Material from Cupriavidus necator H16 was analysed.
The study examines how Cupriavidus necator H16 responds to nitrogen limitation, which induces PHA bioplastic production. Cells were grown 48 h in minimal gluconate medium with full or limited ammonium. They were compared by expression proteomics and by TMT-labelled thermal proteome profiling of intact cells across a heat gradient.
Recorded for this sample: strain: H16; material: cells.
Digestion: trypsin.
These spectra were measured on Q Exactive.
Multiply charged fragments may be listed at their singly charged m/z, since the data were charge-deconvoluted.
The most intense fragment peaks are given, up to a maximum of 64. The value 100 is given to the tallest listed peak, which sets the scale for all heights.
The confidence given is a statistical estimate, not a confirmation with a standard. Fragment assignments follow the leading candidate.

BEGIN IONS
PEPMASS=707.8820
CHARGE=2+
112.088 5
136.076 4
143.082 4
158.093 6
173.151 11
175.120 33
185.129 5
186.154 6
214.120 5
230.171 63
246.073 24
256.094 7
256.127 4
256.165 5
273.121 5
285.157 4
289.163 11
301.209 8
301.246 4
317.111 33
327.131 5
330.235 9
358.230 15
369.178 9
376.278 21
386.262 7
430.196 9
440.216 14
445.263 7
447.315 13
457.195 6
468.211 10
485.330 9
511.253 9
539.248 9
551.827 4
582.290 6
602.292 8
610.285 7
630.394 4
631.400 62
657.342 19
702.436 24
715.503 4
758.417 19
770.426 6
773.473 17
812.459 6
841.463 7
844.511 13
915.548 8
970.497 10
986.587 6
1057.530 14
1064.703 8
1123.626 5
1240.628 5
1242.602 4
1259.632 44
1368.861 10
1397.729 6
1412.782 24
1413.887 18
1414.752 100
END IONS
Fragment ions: 175.12 -> y1 +R, 758.42 -> y7, 970.50 -> y9 +PD, 1057.53 -> y10 +S, 358.23 -> b1 +(+229.16)-Q, 445.26 -> b2 +S, 657.34 -> b4 +PD, 770.43 -> b5 +I, 841.46 -> b6 +A, 158.09 -> y1-NH3, 273.12 -> y2-NH3, 330.24 -> a1, 1414.75 -> prec, 112.09 -> immonium R-NH3, 230.17 -> tag ion
Likeliest peptide: (+229.16)-QSPDIAQGVDR, high
Chemical formula: C56[13C]4H100N17[15N]O21; Theoretical neutral mass: 1413.7415 Da; Precursor error: +5.6 ppm; Bond coverage: 6 of 10; Observed mass: 1413.749 Da; Residues whose order the peaks leave open: P3-D4, Q7-D10